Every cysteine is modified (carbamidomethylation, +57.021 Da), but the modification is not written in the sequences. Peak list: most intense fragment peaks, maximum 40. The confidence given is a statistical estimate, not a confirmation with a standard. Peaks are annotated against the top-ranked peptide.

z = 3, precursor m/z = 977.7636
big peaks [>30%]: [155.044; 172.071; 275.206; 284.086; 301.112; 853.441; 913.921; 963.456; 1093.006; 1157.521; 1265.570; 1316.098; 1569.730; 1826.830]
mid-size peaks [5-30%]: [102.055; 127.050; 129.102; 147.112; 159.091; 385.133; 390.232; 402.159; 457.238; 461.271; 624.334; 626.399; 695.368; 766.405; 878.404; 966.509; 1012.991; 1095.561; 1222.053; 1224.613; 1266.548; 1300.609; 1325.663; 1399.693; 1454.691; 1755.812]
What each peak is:
imm(E)	102.055
y(1)-18	129.102
y(1)	147.112
b(2)-17	155.044
imm(W)	159.091
b(2)	172.071
y(2)	275.206
b(3)-17	284.086
b(3)	301.112
b(4)-17	385.133
y(3)	390.232
b(4)	402.159
y(4)	461.271
y(5)	624.334
y(6)	695.368
y(7)	766.405
y(8)	853.441
y(15)^2	878.404
y(16)^2	913.921
y(17)^2	963.456
y(9)	966.509
y(18)^2	1012.991
y(19)^2	1093.006
y(10)	1095.561
y(20)^2	1157.521
y(21)^2	1222.053
y(11)	1224.613
y(22)^2	1265.570
y(23)^2	1316.098
y(12)	1325.663
y(13)	1454.691
y(14)	1569.730
y(15)	1755.812
y(16)	1826.830
Assignment: GNETSEECVVAWDETEELSAAYADKK, probability 0.99
Monoisotopic mass: 2930.2764 Da
Precursor error: -2.5 ppm
Explained intensity: 88%
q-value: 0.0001
Precursor neutral mass: 2930.269 Da

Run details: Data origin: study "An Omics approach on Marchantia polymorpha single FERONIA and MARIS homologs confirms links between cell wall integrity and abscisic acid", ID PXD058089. organism=Marchantia polymorpha. Sample details: run type: fraction series; material: thallus with rhizoids; pooled conditions: Tak-1, Tak-2, Mpfer-1, Mpmri-1; extract: strong cation exchange fractionation; fraction: SCX fraction 6. Digestion enzyme: trypsin. MS instrument: Q Exactive Plus | fragmentation: HCD.